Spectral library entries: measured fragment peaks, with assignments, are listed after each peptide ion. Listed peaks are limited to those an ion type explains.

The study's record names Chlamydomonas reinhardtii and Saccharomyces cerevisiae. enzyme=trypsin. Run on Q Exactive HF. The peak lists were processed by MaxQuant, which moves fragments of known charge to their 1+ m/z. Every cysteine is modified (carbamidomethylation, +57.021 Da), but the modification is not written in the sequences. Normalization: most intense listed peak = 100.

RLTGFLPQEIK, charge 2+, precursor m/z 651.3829
101.0716 3 imm. Q
102.0554 8 imm. E
112.0876 3 imm. R-NH3
120.0812 13 imm. F
129.1025 37 y1-H2O
130.0867 17 y1-NH3
147.1132 37 y1
242.1883 3 y2-H2O
260.1974 21 y2
355.1615 23 int(PQE)
371.2312 7 y3-H2O
389.2421 4 y3
457.2572 5 y8-H2O++
468.2500 5 int(LPQE)
575.3320 6 b5
614.3514 12 y5
642.8766 4 p-NH3++
660.4234 15 a6
688.4149 60 b6
785.4722 2 b7
913.5300 17 b8
1025.5400 3 b9-NH3
1042.5684 50 b9
1127.6637 6 a10
1155.6490 6 b10
1301.7632 100 p
ID confidence: 99%

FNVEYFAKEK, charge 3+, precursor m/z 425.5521
102.0553 3 imm. E
120.0810 100 imm. F
129.1024 17 y1-H2O
130.0863 4 y1-NH3
136.0758 16 imm. Y
147.1129 8 y1
186.1240 12 int(NV-CO)
191.1185 7 int(FA-CO)
200.1390 4 int(AK)
201.1238 8 int(VE-CO)
211.1095 1 int(VE-H2O)
214.1194 3 int(NV)
219.1138 5 int(FA)
229.1181 4 int(VE)
245.0932 3 b2-NH3
258.1442 3 y2-H2O
262.1152 8 b2
276.1554 3 y2
283.1425 3 int(YF-CO)
311.1376 2 int(YF)
329.1820 1 int(AKE)
343.1601 3 int(NVE)
382.1789 1 int(YFA)
404.2506 3 y3
475.2870 8 y4
507.2695 1 y8++
622.3570 7 y5
785.4170 12 y6
896.4529 6 y7-H2O
914.4592 7 y7
ID confidence: 99%

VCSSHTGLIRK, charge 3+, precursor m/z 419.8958
110.0717 34 imm. H
112.0871 4 imm. R-NH3
129.1025 42 y1-H2O
130.0867 17 y1-NH3
133.0429 7 imm. C(cam)
147.1131 34 y1
232.1126 6 a2
260.1068 8 b2
303.2139 6 y2
312.1304 8 int(SSH)
416.2990 8 y3
456.2774 10 y8++
586.4033 46 y5
669.4408 4 y6-H2O
687.4513 59 y6
806.4998 29 y7-H2O
824.5100 36 y7
893.5289 12 y8-H2O
911.5392 8 y8
980.5646 22 y9-H2O
998.5764 34 y9
1140.5894 61 y10-H2O
1158.6042 100 y10
ID confidence: 99%